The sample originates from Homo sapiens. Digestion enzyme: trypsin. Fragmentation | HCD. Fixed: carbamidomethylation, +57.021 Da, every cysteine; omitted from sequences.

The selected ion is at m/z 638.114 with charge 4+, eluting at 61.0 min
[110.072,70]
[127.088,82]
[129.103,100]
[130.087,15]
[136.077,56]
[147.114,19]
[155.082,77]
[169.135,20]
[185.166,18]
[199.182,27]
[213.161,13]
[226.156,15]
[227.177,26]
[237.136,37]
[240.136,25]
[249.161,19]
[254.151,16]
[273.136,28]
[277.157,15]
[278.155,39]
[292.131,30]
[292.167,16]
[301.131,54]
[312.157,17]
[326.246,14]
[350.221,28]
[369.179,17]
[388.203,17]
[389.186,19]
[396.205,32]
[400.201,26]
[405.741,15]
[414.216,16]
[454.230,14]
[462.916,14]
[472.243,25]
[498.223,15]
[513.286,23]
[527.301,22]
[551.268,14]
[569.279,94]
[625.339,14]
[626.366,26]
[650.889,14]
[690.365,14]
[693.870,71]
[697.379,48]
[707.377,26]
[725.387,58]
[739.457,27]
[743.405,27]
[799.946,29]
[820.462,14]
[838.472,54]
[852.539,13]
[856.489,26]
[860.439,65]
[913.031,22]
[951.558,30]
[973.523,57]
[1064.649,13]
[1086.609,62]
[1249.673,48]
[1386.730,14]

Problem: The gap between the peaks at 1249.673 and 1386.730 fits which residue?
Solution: They sit 137.057 apart, and that matches histidine (H) (residue mass 137.059).

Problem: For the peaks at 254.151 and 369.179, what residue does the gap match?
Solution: The gap equals 115.028 and corresponds to aspartate (D), which has a residue mass of 115.027.

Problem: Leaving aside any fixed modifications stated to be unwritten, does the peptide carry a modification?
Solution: No modification to report.

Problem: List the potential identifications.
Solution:
  GPVDEKVIILVHYLLYKYQMK (very strong, 99%)

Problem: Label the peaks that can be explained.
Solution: 110.07 (immonium H); 127.09 (a2); 129.10 (y1-H2O); 130.09 (y1-NH3); 136.08 (immonium Y); 147.11 (y1); 155.08 (b2); 185.17 (int(VI-CO)); 199.18 (int(II-CO)); 213.16 (int(VI)); 226.16 (a3); 227.18 (int(II)); 237.14 (int(VH)); 249.16 (int(YL-CO)); 254.15 (b3); 273.14 (int(HY-CO)); 277.16 (int(YL)); 278.16 (y2); 292.13 (int(YQ)); 292.17 (int(YK)); 301.13 (int(HY)); 312.16 (int(PVD)); 326.25 (int(VII)); 350.22 (int(LVH)); 369.18 (b4); 388.20 (y3-H2O); 389.19 (y3-NH3); 400.20 (int(VHY)); 414.22 (int(HYL)); 462.92 (y10³⁺); 472.24 (int(VDEK)); 498.22 (b5); 513.29 (int(LVHY)); 527.30 (int(HYLL)); 551.27 (y4-H2O); 569.28 (y4); 625.34 (y9²⁺); 650.89 (b12²⁺); 693.87 (y10²⁺); 697.38 (y5); 707.38 (b7-H2O); 725.39 (b7); 743.41 (y11²⁺); 799.95 (y12²⁺); 820.46 (b8-H2O); 838.47 (b8); 856.49 (y13²⁺); 860.44 (y6); 913.03 (y14²⁺); 951.56 (b9); 973.52 (y7); 1064.65 (b10); 1086.61 (y8); 1249.67 (y9); 1386.73 (y10)

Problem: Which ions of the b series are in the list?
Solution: b2, b3, b4, b5, b7, b8, b9, b10 and b12.

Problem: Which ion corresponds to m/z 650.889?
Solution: That peak, m/z 650.889, is b12²⁺: the first 12 residues (GPVDEKVIILVH), charge 2+.

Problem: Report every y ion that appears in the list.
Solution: y1, y2, y4, y5, y6, y7, y8, y9, y10, y11, y12, y13 and y14.

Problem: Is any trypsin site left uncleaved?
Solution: Yes: after K6 and K17 (2 in all).